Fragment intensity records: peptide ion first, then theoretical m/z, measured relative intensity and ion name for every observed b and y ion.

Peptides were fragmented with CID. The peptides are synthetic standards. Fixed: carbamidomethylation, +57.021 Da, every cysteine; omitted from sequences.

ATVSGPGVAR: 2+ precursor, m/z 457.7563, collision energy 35
m/z=173.092 | i=9 | ion=b2
m/z=175.119 | i=5 | ion=y1
m/z=246.156 | i=12 | ion=y2
m/z=250.153 | i=1 | ion=y5++
m/z=272.160 | i=4 | ion=b3
m/z=278.664 | i=3 | ion=y6++
m/z=322.180 | i=1 | ion=y7++
m/z=345.224 | i=1 | ion=y3
m/z=359.193 | i=41 | ion=b4
m/z=371.714 | i=79 | ion=y8++
m/z=402.246 | i=3 | ion=y4
m/z=416.214 | i=7 | ion=b5
m/z=422.238 | i=8 | ion=y9++
m/z=499.299 | i=25 | ion=y5
m/z=513.267 | i=1 | ion=b6
m/z=556.320 | i=100 | ion=y6
m/z=570.288 | i=1 | ion=b7
m/z=643.352 | i=62 | ion=y7
m/z=669.357 | i=5 | ion=b8
m/z=740.394 | i=2 | ion=b9
m/z=742.421 | i=22 | ion=y8
m/z=843.468 | i=1 | ion=y9

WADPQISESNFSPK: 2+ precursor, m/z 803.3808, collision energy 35
m/z=244.166 | i=4 | ion=y2
m/z=258.124 | i=4 | ion=b2
m/z=331.198 | i=11 | ion=y3
m/z=373.151 | i=16 | ion=b3
m/z=448.211 | i=1 | ion=y8++
m/z=470.203 | i=1 | ion=b4
m/z=478.266 | i=3 | ion=y4
m/z=504.753 | i=1 | ion=y9++
m/z=568.783 | i=2 | ion=y10++
m/z=592.309 | i=5 | ion=y5
m/z=598.262 | i=8 | ion=b5
m/z=617.309 | i=83 | ion=y11++
m/z=674.823 | i=34 | ion=y12++
m/z=679.341 | i=18 | ion=y6
m/z=710.341 | i=1 | ion=y13++
m/z=711.346 | i=43 | ion=b6
m/z=808.384 | i=6 | ion=y7
m/z=895.416 | i=100 | ion=y8
m/z=927.421 | i=7 | ion=b8
m/z=1008.500 | i=31 | ion=y9
m/z=1014.453 | i=2 | ion=b9
m/z=1128.496 | i=2 | ion=b10
m/z=1136.558 | i=6 | ion=y10
m/z=1233.611 | i=76 | ion=y11
m/z=1275.564 | i=7 | ion=b11
m/z=1348.638 | i=24 | ion=y12
m/z=1362.596 | i=7 | ion=b12
m/z=1419.675 | i=3 | ion=y13
m/z=1459.649 | i=1 | ion=b13

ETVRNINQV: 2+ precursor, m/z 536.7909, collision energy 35
m/z=231.098 | i=2 | ion=b2
m/z=246.145 | i=18 | ion=y2
m/z=330.166 | i=1 | ion=b3
m/z=357.201 | i=2 | ion=b6++
m/z=360.188 | i=31 | ion=y3
m/z=372.212 | i=1 | ion=y6++
m/z=414.222 | i=22 | ion=b7++
m/z=421.746 | i=5 | ion=y7++
m/z=472.270 | i=2 | ion=y8++
m/z=473.272 | i=5 | ion=y4
m/z=478.251 | i=100 | ion=b8++
m/z=486.267 | i=13 | ion=b4
m/z=587.315 | i=10 | ion=y5
m/z=600.310 | i=3 | ion=b5
m/z=713.394 | i=34 | ion=b6
m/z=743.416 | i=9 | ion=y6
m/z=827.437 | i=31 | ion=b7
m/z=842.484 | i=7 | ion=y7
m/z=943.532 | i=1 | ion=y8
m/z=955.496 | i=4 | ion=b8